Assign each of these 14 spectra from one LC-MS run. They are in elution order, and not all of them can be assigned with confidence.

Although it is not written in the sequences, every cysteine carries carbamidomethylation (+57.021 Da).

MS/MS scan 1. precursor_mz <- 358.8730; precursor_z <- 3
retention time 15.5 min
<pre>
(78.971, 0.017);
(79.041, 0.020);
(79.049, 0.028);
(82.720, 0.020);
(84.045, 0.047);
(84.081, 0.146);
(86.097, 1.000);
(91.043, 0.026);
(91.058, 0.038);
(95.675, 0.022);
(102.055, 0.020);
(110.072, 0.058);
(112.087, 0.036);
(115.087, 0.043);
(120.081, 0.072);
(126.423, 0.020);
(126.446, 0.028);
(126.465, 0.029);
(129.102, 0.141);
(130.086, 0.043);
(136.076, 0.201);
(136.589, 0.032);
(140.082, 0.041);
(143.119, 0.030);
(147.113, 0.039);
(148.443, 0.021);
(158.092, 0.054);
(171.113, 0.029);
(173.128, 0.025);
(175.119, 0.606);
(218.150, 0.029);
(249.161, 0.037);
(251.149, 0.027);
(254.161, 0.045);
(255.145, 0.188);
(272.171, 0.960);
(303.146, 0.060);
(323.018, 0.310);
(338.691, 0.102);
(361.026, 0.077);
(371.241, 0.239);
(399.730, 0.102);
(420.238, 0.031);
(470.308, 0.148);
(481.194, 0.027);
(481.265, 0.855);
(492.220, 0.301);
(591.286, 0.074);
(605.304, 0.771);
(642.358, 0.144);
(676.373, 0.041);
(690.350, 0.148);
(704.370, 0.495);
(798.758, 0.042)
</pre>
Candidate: no peptide assigned

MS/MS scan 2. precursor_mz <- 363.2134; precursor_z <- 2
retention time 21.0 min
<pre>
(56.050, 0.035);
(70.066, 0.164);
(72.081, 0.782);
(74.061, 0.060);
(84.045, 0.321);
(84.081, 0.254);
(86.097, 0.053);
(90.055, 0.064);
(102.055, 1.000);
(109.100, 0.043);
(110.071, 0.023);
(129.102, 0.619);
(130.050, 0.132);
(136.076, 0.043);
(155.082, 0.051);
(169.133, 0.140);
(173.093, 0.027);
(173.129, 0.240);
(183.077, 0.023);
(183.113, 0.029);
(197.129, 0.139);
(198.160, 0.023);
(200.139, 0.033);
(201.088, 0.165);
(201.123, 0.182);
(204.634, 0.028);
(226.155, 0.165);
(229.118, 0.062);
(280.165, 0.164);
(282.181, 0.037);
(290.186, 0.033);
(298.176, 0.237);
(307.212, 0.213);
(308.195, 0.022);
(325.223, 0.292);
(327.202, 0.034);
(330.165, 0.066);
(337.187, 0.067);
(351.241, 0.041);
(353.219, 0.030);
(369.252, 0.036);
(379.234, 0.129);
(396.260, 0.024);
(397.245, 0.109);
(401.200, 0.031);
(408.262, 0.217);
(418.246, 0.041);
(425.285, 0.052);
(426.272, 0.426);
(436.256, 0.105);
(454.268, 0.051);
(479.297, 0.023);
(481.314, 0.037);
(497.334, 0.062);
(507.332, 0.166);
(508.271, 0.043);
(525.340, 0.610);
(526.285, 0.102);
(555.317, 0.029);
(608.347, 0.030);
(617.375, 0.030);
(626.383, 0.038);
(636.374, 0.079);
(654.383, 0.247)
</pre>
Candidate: none found

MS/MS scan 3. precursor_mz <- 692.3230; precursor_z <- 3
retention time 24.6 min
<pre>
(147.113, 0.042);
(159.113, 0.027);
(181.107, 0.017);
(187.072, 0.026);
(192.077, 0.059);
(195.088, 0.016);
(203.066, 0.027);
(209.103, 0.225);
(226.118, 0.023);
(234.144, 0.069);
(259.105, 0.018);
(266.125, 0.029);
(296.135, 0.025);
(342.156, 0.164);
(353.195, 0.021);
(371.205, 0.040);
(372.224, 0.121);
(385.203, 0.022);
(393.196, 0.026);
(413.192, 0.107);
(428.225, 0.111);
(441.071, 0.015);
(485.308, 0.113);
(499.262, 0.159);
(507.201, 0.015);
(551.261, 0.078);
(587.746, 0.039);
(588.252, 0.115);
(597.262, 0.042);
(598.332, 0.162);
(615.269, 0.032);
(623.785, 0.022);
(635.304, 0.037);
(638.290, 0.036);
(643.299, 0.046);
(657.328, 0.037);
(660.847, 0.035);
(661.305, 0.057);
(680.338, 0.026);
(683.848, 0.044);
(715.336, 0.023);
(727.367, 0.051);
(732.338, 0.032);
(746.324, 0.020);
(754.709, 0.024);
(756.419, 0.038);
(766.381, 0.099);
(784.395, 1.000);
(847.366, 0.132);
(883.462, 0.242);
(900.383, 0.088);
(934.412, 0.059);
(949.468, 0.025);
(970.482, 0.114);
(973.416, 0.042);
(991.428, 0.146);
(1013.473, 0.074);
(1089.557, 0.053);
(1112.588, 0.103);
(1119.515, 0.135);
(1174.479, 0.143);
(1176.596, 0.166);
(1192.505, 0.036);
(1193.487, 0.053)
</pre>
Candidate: TRM[+15.9949]TLHQEQQFCQSHK
Confidence: moderate, 65%
Peak annotations: y1 at 147.113, y3 at 371.205, y4 at 499.262, y7 at 934.412, b8 at 1013.473, b10++ at 635.304, y3-H2O at 353.195, y9-NH3++ at 587.746
Probably co-isolated: AHSSM[+15.9949]VGVDLPQK, 2+, precursor 692.85. Ions: b2 at 209.103, b3 at 296.135, y3 at 372.224, y4 at 485.308, y7 at 756.419, b9 at 900.383, y10 at 1089.557, y11 at 1176.596

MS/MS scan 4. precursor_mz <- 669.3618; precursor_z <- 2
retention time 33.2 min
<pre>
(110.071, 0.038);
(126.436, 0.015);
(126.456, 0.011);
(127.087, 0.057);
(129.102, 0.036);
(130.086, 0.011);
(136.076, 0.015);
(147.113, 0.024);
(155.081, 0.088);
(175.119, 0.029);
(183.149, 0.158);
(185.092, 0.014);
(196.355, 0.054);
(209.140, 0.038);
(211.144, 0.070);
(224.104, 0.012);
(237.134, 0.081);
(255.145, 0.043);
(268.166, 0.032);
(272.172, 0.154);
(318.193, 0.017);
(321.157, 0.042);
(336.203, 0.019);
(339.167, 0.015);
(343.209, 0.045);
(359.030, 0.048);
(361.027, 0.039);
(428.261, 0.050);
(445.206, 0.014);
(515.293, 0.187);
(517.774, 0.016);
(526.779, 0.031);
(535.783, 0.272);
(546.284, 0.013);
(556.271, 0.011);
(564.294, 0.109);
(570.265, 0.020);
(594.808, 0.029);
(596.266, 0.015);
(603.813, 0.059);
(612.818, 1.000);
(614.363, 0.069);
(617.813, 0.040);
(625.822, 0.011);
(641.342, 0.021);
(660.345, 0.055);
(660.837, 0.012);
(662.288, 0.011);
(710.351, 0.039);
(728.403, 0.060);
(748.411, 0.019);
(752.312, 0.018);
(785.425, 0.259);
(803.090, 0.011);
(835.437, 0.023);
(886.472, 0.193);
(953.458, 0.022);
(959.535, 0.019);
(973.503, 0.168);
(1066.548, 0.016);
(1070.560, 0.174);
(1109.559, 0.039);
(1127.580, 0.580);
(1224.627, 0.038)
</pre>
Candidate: no confident match

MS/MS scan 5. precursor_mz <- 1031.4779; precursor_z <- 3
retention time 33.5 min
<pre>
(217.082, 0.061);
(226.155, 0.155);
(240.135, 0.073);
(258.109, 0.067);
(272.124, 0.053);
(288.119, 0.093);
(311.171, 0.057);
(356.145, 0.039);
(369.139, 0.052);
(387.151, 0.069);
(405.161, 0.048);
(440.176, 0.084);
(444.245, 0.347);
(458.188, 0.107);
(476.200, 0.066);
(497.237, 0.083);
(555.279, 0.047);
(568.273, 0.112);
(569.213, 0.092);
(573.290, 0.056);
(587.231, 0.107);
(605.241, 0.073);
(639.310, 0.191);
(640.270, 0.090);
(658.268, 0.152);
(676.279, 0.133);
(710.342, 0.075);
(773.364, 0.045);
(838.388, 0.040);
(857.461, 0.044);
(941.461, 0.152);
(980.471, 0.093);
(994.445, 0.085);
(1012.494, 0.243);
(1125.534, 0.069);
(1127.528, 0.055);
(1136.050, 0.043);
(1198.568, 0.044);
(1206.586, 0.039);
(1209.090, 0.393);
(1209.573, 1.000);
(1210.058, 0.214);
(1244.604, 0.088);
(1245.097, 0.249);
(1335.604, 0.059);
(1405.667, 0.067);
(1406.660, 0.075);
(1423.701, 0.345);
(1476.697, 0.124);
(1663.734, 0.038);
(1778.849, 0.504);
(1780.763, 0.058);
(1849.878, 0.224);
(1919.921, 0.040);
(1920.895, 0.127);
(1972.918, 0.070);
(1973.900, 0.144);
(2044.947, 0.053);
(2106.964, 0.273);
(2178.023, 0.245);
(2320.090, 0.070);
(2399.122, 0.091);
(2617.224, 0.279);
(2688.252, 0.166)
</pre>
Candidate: none found

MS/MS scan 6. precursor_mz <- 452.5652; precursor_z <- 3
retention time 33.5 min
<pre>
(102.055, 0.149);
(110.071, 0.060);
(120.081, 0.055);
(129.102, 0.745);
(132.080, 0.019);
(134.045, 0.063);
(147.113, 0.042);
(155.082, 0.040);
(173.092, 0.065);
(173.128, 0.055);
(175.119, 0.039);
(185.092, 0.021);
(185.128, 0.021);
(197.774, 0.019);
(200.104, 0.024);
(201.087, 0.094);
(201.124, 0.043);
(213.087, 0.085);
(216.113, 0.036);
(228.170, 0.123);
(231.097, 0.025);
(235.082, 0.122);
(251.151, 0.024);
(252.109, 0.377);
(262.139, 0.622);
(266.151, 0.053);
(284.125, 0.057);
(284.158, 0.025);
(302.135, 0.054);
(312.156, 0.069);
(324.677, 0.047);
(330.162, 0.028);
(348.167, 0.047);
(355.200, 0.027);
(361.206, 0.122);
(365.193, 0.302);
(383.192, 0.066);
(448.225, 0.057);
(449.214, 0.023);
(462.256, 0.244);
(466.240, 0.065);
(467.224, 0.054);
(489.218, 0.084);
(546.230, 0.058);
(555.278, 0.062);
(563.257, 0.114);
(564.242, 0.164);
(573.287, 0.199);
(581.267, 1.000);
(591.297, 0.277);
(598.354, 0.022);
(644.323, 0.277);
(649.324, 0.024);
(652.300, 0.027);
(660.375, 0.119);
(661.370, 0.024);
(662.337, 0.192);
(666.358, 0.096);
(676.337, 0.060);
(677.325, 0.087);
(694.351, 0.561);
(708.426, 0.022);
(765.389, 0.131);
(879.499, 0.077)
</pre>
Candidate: not identified

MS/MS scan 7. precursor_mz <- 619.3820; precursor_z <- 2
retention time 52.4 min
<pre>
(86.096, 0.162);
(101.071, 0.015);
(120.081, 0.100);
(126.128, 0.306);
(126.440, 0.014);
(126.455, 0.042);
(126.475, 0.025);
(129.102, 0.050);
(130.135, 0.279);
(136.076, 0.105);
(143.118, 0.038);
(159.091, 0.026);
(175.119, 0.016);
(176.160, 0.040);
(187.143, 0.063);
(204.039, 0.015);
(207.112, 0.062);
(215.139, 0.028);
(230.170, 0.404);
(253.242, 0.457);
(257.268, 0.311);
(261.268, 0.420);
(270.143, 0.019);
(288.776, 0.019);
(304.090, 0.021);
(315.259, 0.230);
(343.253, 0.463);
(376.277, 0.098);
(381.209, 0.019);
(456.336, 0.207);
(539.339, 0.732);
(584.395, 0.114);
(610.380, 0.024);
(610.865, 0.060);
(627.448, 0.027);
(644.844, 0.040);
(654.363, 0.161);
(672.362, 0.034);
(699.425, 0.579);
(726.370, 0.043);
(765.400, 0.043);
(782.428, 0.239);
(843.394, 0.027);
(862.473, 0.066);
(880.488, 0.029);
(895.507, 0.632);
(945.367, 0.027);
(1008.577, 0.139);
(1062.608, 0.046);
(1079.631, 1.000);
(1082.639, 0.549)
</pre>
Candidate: not identified

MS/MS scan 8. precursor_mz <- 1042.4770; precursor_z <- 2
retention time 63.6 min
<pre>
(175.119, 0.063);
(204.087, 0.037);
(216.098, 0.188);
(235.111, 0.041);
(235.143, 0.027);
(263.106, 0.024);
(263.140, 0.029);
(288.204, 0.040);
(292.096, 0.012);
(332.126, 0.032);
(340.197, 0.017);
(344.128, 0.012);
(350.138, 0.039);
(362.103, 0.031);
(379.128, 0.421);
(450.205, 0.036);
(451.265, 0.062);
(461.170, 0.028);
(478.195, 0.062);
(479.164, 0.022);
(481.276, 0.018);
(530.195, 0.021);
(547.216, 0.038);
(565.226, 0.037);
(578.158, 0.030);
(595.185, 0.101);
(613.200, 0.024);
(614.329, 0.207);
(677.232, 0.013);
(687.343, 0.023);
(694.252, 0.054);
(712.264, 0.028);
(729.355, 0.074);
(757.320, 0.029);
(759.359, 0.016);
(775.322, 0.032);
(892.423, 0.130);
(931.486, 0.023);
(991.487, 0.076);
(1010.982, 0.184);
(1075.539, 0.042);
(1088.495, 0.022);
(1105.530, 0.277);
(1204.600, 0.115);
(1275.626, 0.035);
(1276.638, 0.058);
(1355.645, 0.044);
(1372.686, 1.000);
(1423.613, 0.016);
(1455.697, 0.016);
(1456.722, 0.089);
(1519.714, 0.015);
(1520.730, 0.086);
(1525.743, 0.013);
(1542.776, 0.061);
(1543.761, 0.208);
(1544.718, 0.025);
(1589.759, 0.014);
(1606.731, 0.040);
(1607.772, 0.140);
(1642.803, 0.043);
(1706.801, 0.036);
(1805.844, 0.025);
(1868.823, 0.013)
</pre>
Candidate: not identified

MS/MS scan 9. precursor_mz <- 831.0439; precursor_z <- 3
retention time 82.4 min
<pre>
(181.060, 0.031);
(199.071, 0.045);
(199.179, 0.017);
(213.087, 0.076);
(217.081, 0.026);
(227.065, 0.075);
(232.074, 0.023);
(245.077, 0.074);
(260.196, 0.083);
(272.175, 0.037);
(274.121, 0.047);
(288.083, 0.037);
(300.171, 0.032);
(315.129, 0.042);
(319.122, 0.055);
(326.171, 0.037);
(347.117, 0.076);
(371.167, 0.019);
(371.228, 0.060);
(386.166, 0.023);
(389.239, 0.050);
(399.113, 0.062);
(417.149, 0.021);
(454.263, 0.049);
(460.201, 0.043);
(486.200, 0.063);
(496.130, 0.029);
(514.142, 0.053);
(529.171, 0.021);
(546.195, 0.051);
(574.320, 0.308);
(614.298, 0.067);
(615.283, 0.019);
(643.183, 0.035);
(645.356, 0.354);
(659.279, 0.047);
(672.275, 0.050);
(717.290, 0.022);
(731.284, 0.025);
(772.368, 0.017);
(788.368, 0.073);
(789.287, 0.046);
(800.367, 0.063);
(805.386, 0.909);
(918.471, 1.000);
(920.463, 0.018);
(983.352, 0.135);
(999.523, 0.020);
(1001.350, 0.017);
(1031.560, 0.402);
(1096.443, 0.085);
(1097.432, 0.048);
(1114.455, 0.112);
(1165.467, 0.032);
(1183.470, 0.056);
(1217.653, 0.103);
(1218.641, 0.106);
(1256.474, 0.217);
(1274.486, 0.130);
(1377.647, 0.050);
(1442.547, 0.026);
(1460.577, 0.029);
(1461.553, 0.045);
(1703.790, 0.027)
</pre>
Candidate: no reliable match

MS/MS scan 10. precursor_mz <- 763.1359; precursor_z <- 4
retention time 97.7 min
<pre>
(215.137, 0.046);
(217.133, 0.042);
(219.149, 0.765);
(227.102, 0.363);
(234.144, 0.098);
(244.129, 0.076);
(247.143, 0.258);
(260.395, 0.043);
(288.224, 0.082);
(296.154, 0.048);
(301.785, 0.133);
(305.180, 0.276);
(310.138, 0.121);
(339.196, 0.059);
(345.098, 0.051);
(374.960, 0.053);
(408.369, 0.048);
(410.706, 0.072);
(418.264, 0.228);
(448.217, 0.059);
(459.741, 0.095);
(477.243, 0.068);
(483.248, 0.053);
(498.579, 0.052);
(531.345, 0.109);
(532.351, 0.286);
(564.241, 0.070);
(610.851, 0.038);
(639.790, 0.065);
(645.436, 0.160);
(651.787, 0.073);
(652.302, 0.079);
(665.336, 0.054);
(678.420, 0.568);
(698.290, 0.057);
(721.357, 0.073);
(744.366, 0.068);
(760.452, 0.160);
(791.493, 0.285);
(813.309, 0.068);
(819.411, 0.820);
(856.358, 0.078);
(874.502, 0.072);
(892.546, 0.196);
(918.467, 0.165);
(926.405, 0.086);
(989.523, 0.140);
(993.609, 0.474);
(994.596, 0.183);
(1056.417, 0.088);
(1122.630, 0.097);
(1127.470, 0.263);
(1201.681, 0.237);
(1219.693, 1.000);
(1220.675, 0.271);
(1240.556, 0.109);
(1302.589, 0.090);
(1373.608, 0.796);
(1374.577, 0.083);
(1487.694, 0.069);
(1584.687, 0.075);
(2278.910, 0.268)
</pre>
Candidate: none found

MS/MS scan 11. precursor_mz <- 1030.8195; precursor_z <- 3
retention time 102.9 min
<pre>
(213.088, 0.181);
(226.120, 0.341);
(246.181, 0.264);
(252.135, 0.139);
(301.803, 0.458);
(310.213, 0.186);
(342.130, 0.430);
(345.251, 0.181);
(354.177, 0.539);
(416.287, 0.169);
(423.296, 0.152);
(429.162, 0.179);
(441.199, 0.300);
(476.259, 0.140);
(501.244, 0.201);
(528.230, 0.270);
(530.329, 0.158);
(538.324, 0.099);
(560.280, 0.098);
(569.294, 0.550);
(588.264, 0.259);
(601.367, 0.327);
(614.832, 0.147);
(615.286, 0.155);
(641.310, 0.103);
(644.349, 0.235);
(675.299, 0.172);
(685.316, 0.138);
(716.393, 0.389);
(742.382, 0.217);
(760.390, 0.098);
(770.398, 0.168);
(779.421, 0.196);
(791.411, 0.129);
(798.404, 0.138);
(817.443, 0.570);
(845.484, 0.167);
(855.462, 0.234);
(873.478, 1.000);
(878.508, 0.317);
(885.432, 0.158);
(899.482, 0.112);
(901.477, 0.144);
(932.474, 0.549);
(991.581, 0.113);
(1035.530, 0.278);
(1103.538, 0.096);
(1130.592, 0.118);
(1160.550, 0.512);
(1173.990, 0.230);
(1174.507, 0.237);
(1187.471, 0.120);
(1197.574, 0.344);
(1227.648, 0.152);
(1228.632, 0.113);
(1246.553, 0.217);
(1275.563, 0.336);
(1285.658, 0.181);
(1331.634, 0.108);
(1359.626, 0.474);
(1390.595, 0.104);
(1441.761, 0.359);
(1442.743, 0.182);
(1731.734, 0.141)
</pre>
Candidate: unknown

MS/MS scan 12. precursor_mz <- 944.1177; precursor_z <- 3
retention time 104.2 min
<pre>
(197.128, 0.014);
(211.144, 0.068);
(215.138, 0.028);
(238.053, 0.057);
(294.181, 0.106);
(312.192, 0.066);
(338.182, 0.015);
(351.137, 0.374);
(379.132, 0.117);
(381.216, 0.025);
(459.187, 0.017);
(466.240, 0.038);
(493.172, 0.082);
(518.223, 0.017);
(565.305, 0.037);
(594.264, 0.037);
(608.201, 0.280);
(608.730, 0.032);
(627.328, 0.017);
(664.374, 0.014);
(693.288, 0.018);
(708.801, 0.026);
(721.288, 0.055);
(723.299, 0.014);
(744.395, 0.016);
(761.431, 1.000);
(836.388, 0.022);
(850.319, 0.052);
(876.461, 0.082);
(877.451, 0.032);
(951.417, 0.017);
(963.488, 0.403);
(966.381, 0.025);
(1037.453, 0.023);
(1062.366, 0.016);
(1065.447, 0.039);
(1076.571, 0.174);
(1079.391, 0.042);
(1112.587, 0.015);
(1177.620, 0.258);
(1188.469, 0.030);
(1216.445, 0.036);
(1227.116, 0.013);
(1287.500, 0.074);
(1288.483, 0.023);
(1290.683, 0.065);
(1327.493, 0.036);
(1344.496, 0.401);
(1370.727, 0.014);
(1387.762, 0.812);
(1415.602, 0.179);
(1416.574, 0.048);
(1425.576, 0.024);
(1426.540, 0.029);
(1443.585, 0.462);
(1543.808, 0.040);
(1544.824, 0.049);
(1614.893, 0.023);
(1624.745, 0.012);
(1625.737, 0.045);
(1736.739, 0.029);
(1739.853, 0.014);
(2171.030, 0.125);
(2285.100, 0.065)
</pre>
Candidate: unknown

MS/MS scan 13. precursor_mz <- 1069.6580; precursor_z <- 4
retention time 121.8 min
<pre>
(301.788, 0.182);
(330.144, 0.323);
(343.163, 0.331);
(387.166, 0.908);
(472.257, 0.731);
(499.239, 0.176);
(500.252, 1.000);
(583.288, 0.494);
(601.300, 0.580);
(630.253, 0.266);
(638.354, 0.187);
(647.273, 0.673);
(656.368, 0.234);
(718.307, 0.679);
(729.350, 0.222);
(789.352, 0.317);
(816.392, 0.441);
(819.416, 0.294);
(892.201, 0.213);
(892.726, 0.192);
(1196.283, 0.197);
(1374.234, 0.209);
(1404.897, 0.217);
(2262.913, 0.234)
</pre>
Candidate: unassigned

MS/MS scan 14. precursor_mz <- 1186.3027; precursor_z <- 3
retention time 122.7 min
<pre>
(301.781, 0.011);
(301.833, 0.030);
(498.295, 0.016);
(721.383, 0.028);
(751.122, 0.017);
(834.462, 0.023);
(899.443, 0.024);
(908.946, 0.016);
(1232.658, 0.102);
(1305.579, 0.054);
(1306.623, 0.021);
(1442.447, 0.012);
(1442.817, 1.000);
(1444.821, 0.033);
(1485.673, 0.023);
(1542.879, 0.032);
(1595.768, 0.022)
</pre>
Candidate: unidentified

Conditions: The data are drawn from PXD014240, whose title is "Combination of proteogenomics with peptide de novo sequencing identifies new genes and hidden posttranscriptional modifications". The sample derives from Sordaria macrospora. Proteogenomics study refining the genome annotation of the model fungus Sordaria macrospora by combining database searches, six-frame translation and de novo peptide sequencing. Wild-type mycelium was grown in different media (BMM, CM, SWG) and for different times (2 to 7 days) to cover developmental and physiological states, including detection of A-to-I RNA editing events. Sample conditions: strain: R19027 (wild type); genotype: wild type; genome: PRJNA391581; material: mycelium; time: 7 days; medium: BMM liquid medium; method: trypsin digestion, pH 8. Proteins were cut into peptides with trypsin.